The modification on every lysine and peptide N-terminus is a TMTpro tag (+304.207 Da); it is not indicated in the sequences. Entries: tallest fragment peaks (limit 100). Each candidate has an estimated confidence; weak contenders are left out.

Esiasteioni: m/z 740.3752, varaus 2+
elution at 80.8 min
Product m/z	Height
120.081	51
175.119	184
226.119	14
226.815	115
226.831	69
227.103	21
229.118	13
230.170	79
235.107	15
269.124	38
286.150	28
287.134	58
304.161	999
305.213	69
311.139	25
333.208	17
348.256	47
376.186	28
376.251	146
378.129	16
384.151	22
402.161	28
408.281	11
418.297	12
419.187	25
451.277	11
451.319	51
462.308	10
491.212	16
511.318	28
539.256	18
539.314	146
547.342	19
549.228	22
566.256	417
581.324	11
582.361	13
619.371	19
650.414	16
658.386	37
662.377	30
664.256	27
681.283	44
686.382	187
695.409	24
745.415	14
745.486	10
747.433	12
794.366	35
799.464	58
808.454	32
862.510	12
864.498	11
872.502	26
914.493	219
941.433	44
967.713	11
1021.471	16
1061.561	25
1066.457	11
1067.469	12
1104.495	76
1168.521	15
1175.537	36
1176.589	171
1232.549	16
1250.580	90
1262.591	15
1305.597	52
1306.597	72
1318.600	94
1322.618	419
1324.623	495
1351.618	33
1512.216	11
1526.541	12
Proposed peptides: {"AYFLDFDER": "99%"}
Mods: only the fixed ones | Precursor mass error: -0.5 ppm | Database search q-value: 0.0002
Ions assigned:
175.119 y1
304.161 y2
419.187 y3
566.256 y4
681.283 y5
794.366 y6
941.433 y7
1104.495 y8
376.251 b1
539.314 b2
686.382 b3
799.464 b4
914.493 b5
1061.561 b6
1176.589 b7
286.150 y2-H2O
287.134 y2-NH3
402.161 y3-NH3
549.228 y4-NH3
664.256 y5-NH3
348.256 a1
511.318 a2
658.386 a3
229.118 LD internal
311.139 YF internal
376.186 FLD internal
378.129 DFD internal
491.212 LDFD internal
120.081 F immonium
305.213 whole tag

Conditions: The protease used was trypsin. MS used: Orbitrap Fusion Lumos.